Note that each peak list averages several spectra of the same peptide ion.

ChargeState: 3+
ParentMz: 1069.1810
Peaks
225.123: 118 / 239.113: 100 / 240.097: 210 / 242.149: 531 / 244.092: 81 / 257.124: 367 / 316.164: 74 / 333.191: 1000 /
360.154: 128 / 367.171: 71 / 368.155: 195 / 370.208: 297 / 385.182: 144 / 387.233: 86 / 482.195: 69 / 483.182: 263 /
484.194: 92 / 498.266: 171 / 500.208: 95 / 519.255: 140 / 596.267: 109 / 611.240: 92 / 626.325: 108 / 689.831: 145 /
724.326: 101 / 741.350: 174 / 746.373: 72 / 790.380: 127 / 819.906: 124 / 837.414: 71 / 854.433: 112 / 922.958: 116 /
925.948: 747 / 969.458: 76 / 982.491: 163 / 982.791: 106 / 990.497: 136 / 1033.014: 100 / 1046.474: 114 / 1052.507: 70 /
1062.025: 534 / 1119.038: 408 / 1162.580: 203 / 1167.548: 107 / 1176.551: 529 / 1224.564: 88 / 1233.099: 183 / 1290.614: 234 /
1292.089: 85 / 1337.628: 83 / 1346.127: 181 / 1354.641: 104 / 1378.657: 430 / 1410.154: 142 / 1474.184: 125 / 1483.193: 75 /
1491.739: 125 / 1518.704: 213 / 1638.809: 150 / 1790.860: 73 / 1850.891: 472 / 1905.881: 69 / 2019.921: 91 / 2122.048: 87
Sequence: IQQQQDIDN[+0.9840]GTLPDFISETASIRDADWK, 99%
Chemical formula: C138H213N37O51
Matched intensity: 75%
Species: Escherichia coli
Order not shown by the fragments: I1-Q2, P13-D14, S17-E18, T19-A20, S21-I22, R23-D24, A25-D26, W27-K28
Fragment annotation: 225.12 b2-NH3, 242.15 b2, 244.09 int. QD, 257.12 int. QQ, 316.16 y2-NH3, 333.19 y2, 360.15 int. PDF, 370.21 b3, 385.18 int. QQQ, 498.27 b4, 500.21 int. QQQD, 519.26 y4, 626.33 b5, 689.83 y12 2+, 724.33 b6-NH3, 741.35 b6, 746.37 y13 2+, 790.38 y6, 819.91 y14 2+, 837.41 b7-NH3, 854.43 b7, 925.95 y16 2+, 969.46 b8, 982.49 y17 2+, 990.50 y8, 1033.01 y18 2+, 1119.04 y20 2+, 1162.58 y10, 1167.55 y21-H2O 2+, 1176.55 y21 2+, 1233.10 y22 2+, 1290.61 y23 2+, 1337.63 b12-H2O, 1346.13 y24-NH3 2+, 1354.64 y24 2+, 1378.66 y12, 1410.15 y25-NH3 2+, 1474.18 y26-NH3 2+, 1491.74 y13, 1638.81 y14, 1850.89 y16, 2122.05 y19

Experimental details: The sample material stems from Escherichia coli. The experiment used HCD for fragmentation.